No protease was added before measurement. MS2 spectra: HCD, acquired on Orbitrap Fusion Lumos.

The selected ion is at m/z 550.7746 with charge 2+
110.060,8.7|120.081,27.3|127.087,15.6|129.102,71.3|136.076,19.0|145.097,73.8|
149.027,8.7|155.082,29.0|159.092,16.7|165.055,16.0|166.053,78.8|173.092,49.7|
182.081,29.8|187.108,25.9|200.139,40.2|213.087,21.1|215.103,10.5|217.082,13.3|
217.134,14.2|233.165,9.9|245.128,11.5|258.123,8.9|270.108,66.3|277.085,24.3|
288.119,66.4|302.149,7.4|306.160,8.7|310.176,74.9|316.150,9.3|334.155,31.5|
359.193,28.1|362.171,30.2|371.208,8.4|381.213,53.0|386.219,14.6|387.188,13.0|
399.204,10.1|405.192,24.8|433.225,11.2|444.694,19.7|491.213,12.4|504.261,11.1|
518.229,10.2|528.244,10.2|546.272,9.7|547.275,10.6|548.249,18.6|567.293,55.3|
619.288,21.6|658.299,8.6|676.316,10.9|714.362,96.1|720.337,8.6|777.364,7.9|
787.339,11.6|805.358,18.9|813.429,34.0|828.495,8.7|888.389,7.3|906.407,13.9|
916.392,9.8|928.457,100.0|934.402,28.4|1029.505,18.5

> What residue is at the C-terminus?
Y, that is, tyrosine.

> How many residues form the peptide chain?
The peptide has 9 residues.

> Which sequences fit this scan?
ATDVFWAKY - secure, 99%

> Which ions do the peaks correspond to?
- F immonium, 120.08
- Y immonium, 136.08
- a2, 145.10
- b2-18, 155.08
- W immonium, 159.09
- b2, 173.09
- y1, 182.08
- DV-28 internal, 187.11
- AK internal, 200.14
- DV internal, 215.10
- TD internal, 217.08
- WA internal, 258.12
- b3-18, 270.11
- b3, 288.12
- FW-28 internal, 306.16
- y2, 310.18
- TDV internal, 316.15
- FW internal, 334.16
- a4, 359.19
- DVF internal, 362.17
- y3, 381.21
- WAK internal, 386.22
- b4, 387.19
- FWA internal, 405.19
- VFW internal, 433.23
- VFWA internal, 504.26
- DVFW internal, 548.25
- y4, 567.29
- y5, 714.36
- b6, 720.34
- y6, 813.43
- y7, 928.46
- y8, 1029.51

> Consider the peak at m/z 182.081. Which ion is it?
Peak m/z 182.081 -> y1: the last residue (Y), charge 1+.

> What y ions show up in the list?
y1, y2, y3, y4, y5, y6, y7 and y8.